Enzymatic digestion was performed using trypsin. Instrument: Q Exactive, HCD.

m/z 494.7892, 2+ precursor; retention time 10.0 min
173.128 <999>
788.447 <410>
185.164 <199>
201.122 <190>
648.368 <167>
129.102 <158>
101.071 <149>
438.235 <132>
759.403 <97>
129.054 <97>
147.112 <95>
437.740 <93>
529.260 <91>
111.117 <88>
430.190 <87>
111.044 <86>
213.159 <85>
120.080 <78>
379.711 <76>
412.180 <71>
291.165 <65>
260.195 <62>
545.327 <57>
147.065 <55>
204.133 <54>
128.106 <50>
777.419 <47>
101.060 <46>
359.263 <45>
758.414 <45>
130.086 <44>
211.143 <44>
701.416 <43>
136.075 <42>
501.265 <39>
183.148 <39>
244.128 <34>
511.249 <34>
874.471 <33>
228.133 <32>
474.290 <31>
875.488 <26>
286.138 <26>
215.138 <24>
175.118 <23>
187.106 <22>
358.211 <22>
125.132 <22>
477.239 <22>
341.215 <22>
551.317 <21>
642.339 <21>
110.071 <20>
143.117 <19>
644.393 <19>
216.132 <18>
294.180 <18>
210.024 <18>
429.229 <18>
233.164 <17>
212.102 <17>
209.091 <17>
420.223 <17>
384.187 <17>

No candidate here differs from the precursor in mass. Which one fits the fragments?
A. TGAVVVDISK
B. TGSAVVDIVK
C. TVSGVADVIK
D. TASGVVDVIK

(C)
Counting the matched b and y ions gives 2 for A, 3 for B, 9 for C and 4 for D.

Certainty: 99%
Annotated peaks:
y1-H2O+: 129.102
y1-NH3+: 130.086
y1+: 147.112
a2+: 173.128
int VI-CO: 185.164
int VS: 187.106
b2+: 201.122
int VI: 213.159
int GVA: 228.133
int VSG: 244.128
y2+: 260.195
int VAD: 286.138
y3+: 359.263
y4+: 474.290
y5+: 545.327
y6+: 644.393
y7+: 701.416
y8+: 788.447